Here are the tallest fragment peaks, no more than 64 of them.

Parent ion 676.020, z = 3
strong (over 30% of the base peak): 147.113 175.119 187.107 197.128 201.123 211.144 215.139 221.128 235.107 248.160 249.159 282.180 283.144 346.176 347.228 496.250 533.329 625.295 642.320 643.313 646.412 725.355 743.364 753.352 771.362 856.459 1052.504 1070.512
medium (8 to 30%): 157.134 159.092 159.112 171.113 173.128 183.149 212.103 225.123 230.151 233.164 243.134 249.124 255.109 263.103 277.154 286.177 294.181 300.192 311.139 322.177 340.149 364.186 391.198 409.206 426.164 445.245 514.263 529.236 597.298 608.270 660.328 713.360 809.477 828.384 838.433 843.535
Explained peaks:
  147.113 y1 +K
  248.160 y2 +T
  347.228 y3 +V
  533.329 y5 +SV
  646.412 y6 +L
  809.477 y7 +Y
  243.134 b2 +EI
  514.263 b4 +DR
  771.362 b6 +EQ
  1070.512 b9 +IAD
  230.151 y2-18
  225.123 b2-18
  340.149 b3-18
  496.250 b4-18
  249.124 b4-17^2
  625.295 b5-18
  753.352 b6-18
  1052.504 b9-18
  215.139 a2
  743.364 a6
  159.112 internal SV-28
  173.128 internal LS-28
  187.107 internal SV
  201.123 internal LS
  235.107 internal DF-28
  249.159 internal YL-28
  263.103 internal DF
  277.154 internal YL
  282.180 internal LSV-18
  283.144 internal FY-28
  286.177 internal SVV
  300.192 internal LSV
  311.139 internal FY
  346.176 internal YLS-18
  364.186 internal YLS
  426.164 internal DFY
  529.236 internal DREQ
Peptide call: EIDREQIADFYLSVVTK (99%)
Mods: none
Elemental formula: C91H144N22O30
Calculated mass: 2025.0419 Da
Explained intensity: 64%
Backbone bonds with an ion: 10 of 16
Organism: Homo sapiens
Order taken from the database: E1-I2, D3-R4, E5-Q6, I7-D9, S13-V14

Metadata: The sample was taken from Homo sapiens. Sample details: material: urinary exosomes. Proteins were cut into peptides with trypsin. Frag. method: HCD.